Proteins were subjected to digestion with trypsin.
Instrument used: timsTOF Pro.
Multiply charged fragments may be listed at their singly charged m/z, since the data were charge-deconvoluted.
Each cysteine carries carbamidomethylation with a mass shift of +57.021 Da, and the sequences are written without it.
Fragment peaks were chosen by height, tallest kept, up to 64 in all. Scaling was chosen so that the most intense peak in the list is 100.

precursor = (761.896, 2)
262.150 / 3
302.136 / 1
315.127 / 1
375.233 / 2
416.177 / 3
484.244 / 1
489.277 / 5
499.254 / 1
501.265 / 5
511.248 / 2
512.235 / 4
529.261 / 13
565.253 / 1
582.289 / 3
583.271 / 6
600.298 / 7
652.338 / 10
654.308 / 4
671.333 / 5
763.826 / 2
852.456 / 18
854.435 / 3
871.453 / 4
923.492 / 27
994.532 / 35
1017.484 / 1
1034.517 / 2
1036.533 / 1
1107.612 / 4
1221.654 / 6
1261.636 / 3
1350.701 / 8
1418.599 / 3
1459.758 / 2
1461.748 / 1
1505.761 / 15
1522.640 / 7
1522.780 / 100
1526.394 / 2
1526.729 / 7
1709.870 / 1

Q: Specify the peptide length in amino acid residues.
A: Residues: 13.

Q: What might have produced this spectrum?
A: TAENLAAK(+72.02)YNISR
ID confidence: 0.90
Competing matches: none

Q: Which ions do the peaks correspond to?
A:
m/z 262.150: y2
m/z 302.136: b3
m/z 315.127: int. AEN
m/z 375.233: y3
m/z 416.177: b4
m/z 489.277: y4
m/z 501.265: a5
m/z 511.248: b5-H2O
m/z 512.235: b5-NH3
m/z 529.261: b5
m/z 582.289: b6-H2O
m/z 583.271: b6-NH3
m/z 600.298: b6
m/z 652.338: y5
m/z 654.308: b7-NH3
m/z 671.333: b7
m/z 852.456: y6
m/z 854.435: b8-NH3
m/z 871.453: b8
m/z 923.492: y7
m/z 994.532: y8
m/z 1017.484: b9-NH3
m/z 1034.517: b9
m/z 1107.612: y9
m/z 1221.654: y10
m/z 1261.636: b11
m/z 1350.701: y11
m/z 1522.780: parent

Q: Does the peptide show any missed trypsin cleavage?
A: No missed cleavages.